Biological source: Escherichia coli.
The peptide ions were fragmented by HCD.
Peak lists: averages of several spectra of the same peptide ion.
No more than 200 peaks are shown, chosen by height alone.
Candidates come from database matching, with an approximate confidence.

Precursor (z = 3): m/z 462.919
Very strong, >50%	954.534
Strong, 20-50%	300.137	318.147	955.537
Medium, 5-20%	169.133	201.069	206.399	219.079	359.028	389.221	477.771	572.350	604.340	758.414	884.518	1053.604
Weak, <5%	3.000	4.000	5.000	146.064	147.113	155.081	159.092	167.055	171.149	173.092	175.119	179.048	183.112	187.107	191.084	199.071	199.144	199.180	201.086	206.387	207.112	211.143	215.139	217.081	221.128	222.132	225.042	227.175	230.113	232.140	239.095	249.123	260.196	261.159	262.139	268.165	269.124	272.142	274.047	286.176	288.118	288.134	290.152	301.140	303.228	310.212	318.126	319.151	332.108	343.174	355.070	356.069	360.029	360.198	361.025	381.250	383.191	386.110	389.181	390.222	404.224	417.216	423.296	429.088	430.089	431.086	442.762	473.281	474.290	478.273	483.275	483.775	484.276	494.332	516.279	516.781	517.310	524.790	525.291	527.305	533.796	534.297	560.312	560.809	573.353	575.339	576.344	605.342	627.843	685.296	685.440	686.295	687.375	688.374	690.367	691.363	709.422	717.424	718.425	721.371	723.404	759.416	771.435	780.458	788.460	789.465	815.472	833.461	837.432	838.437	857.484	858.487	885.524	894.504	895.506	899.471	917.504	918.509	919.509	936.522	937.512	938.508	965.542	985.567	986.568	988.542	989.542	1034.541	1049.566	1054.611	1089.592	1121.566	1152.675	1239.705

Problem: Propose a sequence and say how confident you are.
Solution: M(ox)SVVPVADVLQGR (0.90) / MSVVP(ox)VADVLQGR (0.05)
Positional isomers that this scan does not fully resolve.

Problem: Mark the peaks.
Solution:
m/z 954.534: y9+
m/z 955.537: y9+ 13C
m/z 758.414: y7+
m/z 477.771: y9++
m/z 572.350: y5+
m/z 1053.604: y10+
m/z 857.484: y8+
m/z 687.375: y6+
m/z 478.273: y9++ 13C
m/z 286.176: SVV internal
m/z 175.119: y1+
m/z 759.416: y7+ 13C
m/z 171.149: VV-CO internal
m/z 473.281: y4+
m/z 1054.611: y10+ 13C
m/z 937.512: y9-NH3+
m/z 383.191: PVAD internal
m/z 187.107: SV internal
m/z 360.198: y3+
m/z 573.353: y5+ 13C
m/z 527.305: y10++
m/z 268.165: PVA internal
m/z 1239.705: y12+
m/z 232.140: y2+
m/z 199.144: VV internal
m/z 858.487: y8+ 13C
m/z 1152.675: y11+
m/z 938.508: y9-NH3+ 13C
m/z 936.522: y9-H2O+
m/z 474.290: y4+ 13C
m/z 688.374: y6+ 13C
m/z 343.174: y3-NH3+